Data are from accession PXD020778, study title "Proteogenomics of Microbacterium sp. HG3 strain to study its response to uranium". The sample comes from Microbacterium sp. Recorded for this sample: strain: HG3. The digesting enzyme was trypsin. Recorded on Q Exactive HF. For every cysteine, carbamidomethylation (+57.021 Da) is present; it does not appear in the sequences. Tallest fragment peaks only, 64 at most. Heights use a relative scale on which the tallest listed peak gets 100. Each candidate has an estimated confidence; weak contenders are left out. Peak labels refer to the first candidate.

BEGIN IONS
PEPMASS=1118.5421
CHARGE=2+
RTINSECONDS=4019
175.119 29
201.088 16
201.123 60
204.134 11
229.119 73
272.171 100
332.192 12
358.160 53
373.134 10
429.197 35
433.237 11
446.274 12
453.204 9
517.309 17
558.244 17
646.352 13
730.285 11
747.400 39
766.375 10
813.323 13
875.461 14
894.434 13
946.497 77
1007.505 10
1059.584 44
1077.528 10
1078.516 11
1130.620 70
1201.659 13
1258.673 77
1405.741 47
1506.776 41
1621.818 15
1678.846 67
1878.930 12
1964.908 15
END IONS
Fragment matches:
204.13	y2 +GK
446.27	y4 +NK
517.31	y5 +A
646.35	y6 +E
747.40	y7 +T
875.46	y8 +Q
946.50	y9 +A
1059.58	y10 +I
1130.62	y11 +A
1201.66	y12 +A
1258.67	y13 +G
1405.74	y14 +F
1506.78	y15 +T
1621.82	y16 +D
1678.85	y17 +G
1878.93	y19 +AE
229.12	b2 +DL
358.16	b3 +E
429.20	b4 +A
558.24	b5 +E
730.29	b7 +GD
813.32	b8-H2O
201.12	a2
201.09	int. EA
373.13	int. AEGD
Sequences that fit:
- DLEAEGDTFGAAIAQTEANKGK - high, 99%
Modified residues: none | Calculated monoisotopic mass: 2235.0655 Da | Precursor mass error: +1.8 ppm | Protein match: PTS system mannitol-specific EIICB component (F6W70_15215, A0AAD3X3I5) | Neutral mass: 2235.070 Da | Order not shown by the fragments: D1-L2, N19-K20, G21-K22